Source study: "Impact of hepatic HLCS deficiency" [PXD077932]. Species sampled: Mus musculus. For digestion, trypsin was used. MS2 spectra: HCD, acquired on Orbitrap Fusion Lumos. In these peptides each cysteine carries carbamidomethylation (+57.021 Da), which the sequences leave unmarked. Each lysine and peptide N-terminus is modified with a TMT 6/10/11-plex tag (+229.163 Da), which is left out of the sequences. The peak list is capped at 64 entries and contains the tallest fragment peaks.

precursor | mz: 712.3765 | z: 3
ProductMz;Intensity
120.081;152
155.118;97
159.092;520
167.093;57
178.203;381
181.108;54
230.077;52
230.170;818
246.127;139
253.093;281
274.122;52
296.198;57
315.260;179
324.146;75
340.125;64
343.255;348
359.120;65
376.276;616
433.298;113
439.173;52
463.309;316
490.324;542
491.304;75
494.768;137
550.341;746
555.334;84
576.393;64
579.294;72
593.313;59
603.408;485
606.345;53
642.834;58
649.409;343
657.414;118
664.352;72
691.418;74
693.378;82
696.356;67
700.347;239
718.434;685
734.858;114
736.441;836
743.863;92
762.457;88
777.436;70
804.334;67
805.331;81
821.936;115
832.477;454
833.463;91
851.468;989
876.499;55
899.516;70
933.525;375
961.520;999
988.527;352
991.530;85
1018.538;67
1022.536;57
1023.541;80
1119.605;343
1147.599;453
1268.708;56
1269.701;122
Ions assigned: 120.081 (immonium F) | 159.092 (immonium W) | 230.077 (int(N(deam)N)) | 230.170 (intact tag) | 253.093 (int(HD)) | 315.260 (a1) | 324.146 (int(WH)) | 340.125 (int(HDS)) | 343.255 (b1) | 359.120 (int(N(deam)NE)) | 376.276 (y1) | 439.173 (int(WHD)) | 463.309 (y2) | 490.324 (b2) | 494.768 (y7 2+) | 550.341 (y3) | 579.294 (y8-NH3 2+) | 603.408 (b3) | 642.834 (b8 2+) | 649.409 (y4) | 700.347 (b9 2+) | 718.434 (b4) | 734.858 (b10-H2O 2+) | 736.441 (y5) | 743.863 (b10 2+) | 832.477 (b5) | 833.463 (y6-H2O) | 851.468 (y6) | 933.525 (a6) | 961.520 (b6) | 988.527 (y7) | 1119.605 (a7) | 1147.599 (b7)
Possible identities:
  IFIN(deam)NEWHDSVSSK - probable, 95%
Mods: deamidation on N4; Elemental formula: C91[13C]8H149N21[15N]2O29; Mass error: -1.1 ppm; Protein: Aldehyde dehydrogenase, cytosolic 1 (Aldh1a7, O35945); Position in protein: 23-36; Neutral mass: 2134.108 Da